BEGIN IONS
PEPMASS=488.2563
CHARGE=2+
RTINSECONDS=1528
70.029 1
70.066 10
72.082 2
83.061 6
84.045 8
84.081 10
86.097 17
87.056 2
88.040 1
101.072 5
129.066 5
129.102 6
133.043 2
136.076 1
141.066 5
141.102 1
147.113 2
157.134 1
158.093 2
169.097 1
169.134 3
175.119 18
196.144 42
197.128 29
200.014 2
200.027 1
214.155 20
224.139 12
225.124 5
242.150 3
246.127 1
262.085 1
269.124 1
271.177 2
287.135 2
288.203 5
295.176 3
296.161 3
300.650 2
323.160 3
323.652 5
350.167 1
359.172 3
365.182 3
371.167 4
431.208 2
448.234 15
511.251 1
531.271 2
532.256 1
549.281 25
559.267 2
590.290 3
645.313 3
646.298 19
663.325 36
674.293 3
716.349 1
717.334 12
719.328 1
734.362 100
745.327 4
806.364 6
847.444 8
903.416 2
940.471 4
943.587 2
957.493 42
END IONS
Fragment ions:
mz,ion
175.119,y1
288.203,y2
448.234,y3
549.281,y4
663.325,y5
734.362,y6
847.444,y7
242.150,b2
158.093,y1-NH3
271.177,y2-NH3
431.208,y3-NH3
531.271,y4-H2O
532.256,y4-NH3
645.313,y5-H2O
646.298,y5-NH3
323.160,y5-H2O++
323.652,y5-NH3++
716.349,y6-H2O
717.334,y6-NH3
359.172,y6-NH3++
224.139,b2-H2O
225.124,b2-NH3
295.176,b3-H2O
296.161,b3-NH3
511.251,b5-NH3
101.072,a1
214.155,a2
262.085,internal TC(cam)
269.124,internal ANT-H2O
287.135,internal ANT
84.045,immonium Q-NH3
86.097,immonium L/I
87.056,immonium N
133.043,immonium C(cam)
Hits:
- QLANTC(cam)IR - very strong
Chemical formula: C39H70N14O13S
Monoisotopic mass: 974.4967 Da
Mass error: +1.3 ppm
Bonds covered: 7 of 7
Neutral mass: 974.498 Da

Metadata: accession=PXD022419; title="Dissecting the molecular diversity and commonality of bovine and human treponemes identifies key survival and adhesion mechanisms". The peptides come from proteins digested with trypsin. The experiment used Q Exactive as its mass spectrometer.